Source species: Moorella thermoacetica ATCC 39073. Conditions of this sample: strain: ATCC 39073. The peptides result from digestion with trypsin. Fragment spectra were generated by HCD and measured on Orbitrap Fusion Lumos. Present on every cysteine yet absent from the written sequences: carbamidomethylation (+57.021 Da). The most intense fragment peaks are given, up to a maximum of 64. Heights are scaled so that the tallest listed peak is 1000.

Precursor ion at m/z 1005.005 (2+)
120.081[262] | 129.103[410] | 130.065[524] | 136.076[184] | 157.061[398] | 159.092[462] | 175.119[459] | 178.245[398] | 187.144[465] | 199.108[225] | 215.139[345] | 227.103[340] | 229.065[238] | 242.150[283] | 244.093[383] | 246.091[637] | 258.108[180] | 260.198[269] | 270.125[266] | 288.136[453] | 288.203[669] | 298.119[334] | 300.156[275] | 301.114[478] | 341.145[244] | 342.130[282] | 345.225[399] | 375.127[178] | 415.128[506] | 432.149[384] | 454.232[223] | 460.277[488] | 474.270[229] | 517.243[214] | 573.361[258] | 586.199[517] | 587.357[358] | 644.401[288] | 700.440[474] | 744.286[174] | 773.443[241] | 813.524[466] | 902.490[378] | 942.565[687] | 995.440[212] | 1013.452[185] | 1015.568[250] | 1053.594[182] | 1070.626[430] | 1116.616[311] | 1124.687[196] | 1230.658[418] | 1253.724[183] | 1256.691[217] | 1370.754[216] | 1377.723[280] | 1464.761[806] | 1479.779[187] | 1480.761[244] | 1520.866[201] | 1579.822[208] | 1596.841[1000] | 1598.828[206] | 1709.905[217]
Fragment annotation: 260.198 = y2 +IK | 460.277 = y4 +AE | 573.361 = y5 +I | 644.401 = y6 +A | 773.443 = y7 +E | 902.490 = y8 +E | 1015.568 = y9 +I | 1116.616 = y10 +T | 1230.658 = y11 +N | 1377.723 = y12 +F | 1464.761 = y13 +S | 246.091 = b2 +MN | 432.149 = b4 +EG | 129.103 = y1-H2O | 229.065 = b2-NH3 | 415.128 = b4-NH3 | 300.156 = EGI internal | 301.114 = NEG internal | 120.081 = Imm-F
Best hit: MNEGISFNTIEEAIAEIK (99%)
Formula: C87H141N21O31S; Monoisotopic mass: 2007.9823 Da; Share of listed intensity explained: 33%; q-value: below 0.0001; Neutral mass: 2007.995 Da; Order not fixed by the main ion series: M1-N2, E3-G4, A15-E16, I17-K18